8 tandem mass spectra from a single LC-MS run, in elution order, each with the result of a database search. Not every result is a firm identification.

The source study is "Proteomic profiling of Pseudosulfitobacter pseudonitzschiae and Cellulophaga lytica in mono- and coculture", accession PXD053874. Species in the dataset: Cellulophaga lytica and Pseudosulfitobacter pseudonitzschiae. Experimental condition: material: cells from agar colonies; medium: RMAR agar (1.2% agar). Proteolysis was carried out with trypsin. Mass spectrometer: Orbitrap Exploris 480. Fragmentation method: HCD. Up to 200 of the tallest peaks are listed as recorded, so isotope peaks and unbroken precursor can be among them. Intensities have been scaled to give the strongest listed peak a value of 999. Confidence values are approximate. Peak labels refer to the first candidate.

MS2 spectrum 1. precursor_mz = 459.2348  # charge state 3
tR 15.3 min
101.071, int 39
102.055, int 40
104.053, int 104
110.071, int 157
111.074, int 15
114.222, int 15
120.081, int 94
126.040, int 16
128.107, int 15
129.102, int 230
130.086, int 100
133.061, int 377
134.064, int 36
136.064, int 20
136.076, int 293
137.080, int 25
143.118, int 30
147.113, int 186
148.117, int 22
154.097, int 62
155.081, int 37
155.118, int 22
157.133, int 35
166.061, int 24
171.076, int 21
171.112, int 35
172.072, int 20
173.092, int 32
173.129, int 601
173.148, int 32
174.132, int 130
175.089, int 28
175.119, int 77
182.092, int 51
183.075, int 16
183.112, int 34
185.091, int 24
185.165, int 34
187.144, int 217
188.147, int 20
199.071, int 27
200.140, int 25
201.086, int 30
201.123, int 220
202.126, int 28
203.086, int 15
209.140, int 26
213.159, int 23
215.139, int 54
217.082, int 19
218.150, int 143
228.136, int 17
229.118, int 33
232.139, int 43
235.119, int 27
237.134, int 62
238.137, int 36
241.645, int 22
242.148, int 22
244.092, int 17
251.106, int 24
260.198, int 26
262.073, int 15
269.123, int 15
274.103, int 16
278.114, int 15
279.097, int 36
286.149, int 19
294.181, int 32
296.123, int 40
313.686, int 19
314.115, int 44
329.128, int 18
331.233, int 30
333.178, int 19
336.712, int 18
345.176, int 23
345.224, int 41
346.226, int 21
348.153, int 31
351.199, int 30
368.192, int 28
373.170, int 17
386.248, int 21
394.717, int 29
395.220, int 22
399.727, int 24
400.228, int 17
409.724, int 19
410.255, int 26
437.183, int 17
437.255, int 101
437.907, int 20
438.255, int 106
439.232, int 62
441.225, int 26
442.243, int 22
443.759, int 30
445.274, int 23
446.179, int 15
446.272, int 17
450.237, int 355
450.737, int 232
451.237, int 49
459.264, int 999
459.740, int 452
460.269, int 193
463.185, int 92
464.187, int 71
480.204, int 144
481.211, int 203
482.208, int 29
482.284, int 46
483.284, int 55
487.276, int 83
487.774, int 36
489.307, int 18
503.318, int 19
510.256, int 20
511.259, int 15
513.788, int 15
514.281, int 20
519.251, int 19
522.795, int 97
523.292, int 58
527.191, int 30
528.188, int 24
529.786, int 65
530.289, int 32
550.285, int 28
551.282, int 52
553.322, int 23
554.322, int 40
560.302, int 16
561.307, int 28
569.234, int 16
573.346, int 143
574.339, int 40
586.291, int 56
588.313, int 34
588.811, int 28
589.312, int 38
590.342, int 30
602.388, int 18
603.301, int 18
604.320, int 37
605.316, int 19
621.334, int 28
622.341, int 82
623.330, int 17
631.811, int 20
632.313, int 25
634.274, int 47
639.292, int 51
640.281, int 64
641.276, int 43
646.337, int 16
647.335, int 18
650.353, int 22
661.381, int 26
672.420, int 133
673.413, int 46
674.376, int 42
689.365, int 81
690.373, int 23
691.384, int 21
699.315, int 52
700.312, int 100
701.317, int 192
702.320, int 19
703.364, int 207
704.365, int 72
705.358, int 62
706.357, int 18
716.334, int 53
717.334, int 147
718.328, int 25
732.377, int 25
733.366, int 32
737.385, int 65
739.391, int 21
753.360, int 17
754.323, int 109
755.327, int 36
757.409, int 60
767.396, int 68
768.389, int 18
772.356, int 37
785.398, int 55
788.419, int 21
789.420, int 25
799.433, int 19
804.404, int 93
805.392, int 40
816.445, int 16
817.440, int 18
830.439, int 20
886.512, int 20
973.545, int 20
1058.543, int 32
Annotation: none made
Possible peptides: no peptide assigned

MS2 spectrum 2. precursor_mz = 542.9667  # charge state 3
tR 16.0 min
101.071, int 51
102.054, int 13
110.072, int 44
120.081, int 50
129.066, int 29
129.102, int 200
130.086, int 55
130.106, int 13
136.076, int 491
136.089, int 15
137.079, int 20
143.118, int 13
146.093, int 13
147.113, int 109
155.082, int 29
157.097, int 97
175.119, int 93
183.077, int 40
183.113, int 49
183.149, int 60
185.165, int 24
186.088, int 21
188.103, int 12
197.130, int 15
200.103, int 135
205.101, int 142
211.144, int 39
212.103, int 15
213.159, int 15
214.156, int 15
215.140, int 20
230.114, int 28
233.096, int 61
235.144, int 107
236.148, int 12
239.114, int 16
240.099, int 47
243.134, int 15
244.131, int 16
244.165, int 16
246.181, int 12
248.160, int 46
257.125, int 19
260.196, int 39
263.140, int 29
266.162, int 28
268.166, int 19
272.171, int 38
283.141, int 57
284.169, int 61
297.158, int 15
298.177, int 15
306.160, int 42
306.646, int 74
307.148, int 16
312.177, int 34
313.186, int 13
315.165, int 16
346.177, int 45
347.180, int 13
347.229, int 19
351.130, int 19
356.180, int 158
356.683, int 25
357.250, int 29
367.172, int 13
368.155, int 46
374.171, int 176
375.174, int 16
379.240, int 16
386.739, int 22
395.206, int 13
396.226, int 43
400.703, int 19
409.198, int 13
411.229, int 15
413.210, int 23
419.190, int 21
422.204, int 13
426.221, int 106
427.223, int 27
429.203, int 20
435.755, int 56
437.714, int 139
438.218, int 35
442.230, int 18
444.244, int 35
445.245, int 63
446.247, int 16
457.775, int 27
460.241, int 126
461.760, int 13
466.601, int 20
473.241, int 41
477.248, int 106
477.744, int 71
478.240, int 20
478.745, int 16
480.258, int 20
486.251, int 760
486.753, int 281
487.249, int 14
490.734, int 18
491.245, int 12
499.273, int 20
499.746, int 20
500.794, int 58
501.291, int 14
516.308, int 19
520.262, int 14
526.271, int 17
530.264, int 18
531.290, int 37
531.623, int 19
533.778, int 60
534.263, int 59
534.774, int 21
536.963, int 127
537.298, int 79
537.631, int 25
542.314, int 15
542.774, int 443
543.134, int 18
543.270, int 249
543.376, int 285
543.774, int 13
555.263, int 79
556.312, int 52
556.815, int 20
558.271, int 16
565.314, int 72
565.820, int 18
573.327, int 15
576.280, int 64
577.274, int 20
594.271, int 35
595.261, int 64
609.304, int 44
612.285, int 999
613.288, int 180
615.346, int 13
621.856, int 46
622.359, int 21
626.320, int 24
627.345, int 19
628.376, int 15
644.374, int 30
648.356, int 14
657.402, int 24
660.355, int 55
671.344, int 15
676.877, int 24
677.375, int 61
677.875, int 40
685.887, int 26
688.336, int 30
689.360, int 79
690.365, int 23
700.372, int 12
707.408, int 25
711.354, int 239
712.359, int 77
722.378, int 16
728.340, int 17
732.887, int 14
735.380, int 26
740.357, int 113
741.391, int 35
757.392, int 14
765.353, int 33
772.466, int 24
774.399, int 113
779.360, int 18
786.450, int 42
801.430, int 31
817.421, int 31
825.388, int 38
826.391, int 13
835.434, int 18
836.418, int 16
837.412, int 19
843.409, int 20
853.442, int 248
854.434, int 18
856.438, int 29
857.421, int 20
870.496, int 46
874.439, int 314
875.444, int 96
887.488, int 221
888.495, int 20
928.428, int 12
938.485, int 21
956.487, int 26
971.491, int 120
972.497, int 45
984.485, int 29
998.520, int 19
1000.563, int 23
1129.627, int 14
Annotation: none made
Possible peptides: no reliable match
Part of the spectrum fits: AQINSLPDTK (2+, m/z 543.79): y1 147.113, b2 200.103, y2 248.160, b3 313.186, y4 460.241, y5 573.327, b6 627.345, y6 660.355, y7 774.399, y8 887.488

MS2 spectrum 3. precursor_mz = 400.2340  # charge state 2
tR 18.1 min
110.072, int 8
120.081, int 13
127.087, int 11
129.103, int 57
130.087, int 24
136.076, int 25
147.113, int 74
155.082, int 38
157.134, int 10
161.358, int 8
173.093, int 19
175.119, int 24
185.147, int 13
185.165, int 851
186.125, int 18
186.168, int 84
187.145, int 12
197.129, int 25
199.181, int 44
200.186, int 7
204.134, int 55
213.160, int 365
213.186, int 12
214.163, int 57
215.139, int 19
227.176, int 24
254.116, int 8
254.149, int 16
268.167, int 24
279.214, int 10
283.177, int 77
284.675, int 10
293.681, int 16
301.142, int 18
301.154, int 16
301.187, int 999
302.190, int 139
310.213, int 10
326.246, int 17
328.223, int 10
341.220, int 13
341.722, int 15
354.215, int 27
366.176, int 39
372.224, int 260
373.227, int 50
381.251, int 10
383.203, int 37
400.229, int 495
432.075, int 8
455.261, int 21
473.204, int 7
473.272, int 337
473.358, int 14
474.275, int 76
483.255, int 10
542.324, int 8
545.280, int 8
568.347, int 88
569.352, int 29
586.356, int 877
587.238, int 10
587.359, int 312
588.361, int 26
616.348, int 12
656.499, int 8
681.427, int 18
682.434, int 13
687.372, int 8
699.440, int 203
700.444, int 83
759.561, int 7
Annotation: none made
Possible peptides: not identified
Part of the spectrum fits: VLLTAPGK (2+, m/z 399.76): y1 147.113, y2 204.134, b2 213.160, y3 301.187, b3 326.246, y4 372.224, y5 473.272, y6 586.356, y7 699.440

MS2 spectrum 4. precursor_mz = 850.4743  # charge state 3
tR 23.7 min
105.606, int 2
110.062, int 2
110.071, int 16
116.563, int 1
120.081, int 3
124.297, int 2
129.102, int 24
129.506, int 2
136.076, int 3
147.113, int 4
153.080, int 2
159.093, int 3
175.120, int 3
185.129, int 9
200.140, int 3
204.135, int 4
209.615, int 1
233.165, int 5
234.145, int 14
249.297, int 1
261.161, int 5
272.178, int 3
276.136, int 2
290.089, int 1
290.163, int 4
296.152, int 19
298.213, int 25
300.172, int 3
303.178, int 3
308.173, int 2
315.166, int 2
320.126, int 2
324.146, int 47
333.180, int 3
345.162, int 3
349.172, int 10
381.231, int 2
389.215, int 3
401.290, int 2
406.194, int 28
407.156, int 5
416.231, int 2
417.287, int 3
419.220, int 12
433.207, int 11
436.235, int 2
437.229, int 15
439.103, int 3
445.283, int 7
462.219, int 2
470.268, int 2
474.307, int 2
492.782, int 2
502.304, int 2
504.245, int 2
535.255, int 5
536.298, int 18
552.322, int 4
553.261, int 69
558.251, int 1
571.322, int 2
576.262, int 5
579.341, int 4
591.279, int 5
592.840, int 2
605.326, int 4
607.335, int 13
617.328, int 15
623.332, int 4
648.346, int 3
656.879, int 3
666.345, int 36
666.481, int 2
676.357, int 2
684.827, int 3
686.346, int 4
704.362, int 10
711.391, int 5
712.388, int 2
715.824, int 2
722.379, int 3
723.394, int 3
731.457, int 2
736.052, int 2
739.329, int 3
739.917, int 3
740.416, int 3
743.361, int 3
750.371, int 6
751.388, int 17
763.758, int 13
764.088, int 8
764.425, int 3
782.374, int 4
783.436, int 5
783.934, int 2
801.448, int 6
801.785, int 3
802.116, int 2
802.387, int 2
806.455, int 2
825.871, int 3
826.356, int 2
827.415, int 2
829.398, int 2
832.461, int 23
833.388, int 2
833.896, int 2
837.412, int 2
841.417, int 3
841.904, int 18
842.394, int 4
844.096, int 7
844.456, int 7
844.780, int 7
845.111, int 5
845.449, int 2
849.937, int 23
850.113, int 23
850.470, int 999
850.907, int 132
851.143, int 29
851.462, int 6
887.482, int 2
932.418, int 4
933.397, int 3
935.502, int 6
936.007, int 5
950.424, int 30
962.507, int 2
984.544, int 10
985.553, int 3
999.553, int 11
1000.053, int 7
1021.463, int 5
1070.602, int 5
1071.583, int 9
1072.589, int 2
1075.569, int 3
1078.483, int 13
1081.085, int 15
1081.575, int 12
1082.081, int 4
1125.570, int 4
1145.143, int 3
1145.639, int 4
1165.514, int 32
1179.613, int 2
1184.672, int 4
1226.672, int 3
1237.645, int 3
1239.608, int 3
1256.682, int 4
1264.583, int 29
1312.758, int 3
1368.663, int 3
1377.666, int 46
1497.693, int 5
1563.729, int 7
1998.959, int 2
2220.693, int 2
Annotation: none made
Possible peptides: unidentified
Part of the spectrum fits: HWLVSGAPNYNEEGK (2+, m/z 850.91): y1 147.113, y2 204.135, b2 324.146, y3 333.180, b3 437.229, y4 462.219, b4 536.298, y5 576.262, b5 623.332, y6 739.329, b7 751.388, y8 950.424, y9 1021.463, y10 1078.483, y11 1165.514, y12 1264.583, y13 1377.666

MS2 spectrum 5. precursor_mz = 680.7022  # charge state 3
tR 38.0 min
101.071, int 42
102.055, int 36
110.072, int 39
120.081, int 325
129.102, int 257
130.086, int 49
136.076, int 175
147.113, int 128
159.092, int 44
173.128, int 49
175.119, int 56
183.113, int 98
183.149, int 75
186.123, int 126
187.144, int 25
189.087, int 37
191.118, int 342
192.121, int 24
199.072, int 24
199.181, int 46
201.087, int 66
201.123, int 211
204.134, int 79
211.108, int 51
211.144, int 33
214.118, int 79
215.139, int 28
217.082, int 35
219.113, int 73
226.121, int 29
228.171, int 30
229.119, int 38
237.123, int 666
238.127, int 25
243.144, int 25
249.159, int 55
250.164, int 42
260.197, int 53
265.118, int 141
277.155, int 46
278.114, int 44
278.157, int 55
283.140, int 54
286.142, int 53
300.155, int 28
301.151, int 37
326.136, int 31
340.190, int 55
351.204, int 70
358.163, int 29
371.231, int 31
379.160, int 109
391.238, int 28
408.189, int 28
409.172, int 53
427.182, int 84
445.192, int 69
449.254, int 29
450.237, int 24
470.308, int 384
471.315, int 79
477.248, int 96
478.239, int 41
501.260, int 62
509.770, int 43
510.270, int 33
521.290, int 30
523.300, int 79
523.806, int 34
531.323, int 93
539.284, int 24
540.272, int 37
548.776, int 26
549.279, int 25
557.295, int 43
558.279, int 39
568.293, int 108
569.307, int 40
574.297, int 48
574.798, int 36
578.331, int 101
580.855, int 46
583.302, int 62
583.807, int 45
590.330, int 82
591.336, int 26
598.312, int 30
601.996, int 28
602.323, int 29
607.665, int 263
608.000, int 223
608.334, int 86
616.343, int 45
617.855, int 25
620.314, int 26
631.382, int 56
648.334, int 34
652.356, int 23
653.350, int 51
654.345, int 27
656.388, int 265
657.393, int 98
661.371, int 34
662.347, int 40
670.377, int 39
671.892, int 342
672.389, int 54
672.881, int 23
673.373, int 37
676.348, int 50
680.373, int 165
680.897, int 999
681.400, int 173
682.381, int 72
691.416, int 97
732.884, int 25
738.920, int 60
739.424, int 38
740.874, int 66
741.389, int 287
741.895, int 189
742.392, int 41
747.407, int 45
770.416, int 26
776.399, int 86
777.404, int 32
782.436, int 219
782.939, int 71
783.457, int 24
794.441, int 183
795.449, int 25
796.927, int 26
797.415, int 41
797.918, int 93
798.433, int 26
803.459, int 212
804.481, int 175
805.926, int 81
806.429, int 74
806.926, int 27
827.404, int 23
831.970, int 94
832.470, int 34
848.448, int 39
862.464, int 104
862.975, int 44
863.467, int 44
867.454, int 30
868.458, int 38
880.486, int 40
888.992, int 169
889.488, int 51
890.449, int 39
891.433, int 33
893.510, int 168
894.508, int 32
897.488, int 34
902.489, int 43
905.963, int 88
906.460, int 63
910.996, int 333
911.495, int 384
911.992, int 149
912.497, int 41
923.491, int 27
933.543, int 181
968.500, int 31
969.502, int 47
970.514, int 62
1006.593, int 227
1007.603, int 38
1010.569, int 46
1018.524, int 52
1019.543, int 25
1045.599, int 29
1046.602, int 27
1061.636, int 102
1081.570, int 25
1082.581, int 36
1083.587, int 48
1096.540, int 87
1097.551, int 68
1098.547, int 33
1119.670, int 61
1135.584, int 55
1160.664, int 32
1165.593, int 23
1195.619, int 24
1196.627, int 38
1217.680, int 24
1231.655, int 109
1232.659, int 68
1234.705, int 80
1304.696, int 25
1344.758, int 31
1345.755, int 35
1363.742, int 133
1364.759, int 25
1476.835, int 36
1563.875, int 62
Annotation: none made
Possible peptides: no confident match

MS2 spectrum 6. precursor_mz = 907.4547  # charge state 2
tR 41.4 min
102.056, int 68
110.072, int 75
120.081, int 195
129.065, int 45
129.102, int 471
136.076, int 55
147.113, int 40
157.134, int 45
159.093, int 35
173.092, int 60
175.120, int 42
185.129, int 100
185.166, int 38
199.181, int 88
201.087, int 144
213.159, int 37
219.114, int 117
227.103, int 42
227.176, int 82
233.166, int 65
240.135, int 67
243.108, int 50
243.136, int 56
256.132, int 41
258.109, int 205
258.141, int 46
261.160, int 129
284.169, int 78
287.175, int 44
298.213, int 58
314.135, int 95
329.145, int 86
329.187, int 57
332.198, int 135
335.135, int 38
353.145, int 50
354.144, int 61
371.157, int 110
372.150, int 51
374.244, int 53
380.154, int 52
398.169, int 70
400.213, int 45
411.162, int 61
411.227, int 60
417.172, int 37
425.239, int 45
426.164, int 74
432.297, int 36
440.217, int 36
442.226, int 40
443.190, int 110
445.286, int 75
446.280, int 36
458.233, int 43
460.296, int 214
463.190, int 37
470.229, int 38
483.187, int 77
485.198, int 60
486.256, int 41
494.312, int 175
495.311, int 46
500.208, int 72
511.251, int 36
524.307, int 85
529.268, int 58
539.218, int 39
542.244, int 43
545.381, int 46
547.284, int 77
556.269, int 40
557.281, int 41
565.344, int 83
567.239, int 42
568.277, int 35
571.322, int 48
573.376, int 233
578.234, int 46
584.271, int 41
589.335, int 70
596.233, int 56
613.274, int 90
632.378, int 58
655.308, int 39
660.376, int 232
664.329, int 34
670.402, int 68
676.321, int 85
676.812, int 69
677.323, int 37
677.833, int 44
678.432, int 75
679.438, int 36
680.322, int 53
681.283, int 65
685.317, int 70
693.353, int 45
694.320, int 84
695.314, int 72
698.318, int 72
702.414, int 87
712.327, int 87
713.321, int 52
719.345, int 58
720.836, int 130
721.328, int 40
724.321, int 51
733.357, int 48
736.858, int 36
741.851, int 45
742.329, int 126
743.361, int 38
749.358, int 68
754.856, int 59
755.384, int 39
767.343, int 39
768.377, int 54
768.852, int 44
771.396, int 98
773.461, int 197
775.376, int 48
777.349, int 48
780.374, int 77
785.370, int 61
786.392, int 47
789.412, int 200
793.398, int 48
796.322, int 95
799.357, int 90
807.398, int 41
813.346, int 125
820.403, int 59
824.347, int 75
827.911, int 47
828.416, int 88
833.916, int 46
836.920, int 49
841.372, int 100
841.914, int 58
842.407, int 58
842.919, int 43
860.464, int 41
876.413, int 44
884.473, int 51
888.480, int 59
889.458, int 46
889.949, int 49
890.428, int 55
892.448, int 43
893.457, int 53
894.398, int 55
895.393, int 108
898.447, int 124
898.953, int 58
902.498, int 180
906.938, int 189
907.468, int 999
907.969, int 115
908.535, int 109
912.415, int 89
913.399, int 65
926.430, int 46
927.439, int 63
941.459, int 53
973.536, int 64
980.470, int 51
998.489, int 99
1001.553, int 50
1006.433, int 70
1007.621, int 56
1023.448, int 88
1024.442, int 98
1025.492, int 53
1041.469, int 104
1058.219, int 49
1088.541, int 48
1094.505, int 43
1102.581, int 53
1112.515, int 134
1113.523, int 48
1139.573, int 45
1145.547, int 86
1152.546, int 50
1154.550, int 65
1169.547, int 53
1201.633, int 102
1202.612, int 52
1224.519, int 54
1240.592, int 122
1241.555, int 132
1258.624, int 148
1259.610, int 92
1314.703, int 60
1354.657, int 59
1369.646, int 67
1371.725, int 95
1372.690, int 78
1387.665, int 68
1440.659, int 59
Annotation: none made
Possible peptides: none found

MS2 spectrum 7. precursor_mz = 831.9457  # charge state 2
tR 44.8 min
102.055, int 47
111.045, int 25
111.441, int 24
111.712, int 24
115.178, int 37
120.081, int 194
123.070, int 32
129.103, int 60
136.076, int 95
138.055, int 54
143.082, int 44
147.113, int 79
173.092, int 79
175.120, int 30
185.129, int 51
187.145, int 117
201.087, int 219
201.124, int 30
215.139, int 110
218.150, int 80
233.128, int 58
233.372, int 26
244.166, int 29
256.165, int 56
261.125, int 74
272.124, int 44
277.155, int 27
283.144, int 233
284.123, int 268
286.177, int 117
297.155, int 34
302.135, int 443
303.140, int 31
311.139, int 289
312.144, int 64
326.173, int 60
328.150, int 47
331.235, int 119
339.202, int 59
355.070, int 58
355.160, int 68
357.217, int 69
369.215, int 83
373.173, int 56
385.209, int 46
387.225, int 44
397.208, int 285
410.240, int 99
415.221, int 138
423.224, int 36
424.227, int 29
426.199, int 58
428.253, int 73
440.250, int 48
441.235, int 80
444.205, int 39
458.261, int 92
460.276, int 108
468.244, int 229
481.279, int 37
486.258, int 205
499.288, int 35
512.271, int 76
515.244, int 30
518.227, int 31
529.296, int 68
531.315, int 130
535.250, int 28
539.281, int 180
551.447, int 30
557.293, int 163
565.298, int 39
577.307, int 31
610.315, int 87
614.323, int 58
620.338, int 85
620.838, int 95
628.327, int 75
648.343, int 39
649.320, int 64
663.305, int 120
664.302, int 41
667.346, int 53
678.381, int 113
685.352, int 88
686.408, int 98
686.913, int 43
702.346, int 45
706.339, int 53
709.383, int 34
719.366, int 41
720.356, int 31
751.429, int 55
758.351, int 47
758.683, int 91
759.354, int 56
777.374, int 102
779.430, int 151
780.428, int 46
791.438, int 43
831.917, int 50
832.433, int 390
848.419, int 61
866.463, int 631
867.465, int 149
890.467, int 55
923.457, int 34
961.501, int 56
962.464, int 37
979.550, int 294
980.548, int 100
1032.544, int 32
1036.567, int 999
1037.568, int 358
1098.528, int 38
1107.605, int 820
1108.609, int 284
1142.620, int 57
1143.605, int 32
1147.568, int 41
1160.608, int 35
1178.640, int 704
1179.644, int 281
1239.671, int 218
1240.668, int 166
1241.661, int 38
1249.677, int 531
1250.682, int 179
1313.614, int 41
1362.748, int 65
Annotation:
y1 147.113
y7 751.429
y8 866.463
y9 979.550
y10 1142.620
y11 1239.671
y11^2 620.338
b2 311.139
y1-H2O 129.103
y9-H2O^2 481.279
b6-H2O 779.430
a2 283.144
imm F 120.081
imm Y 136.076
b2 isotope 312.144
y11^2 isotope 620.838
b6-H2O isotope 780.428
y8 isotope 867.465
y9 isotope 980.548
y11 isotope 1240.668
y11 2nd isotope 1241.661
Possible peptides:
* YFIPYIDGATVYLK 90%
Modified residues: none
Residues the ladder does not order: Y1-F2, G8-L13

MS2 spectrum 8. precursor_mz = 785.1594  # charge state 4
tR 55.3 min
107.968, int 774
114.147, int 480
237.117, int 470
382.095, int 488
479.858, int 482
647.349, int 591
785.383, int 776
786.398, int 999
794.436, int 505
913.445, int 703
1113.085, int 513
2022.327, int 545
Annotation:
y6 647.349
y20^2 1113.085
b7 913.445
Possible peptides:
* TKYEFPFPLLADEDHTVLNIFGVWGTK 60%
* anything else 40%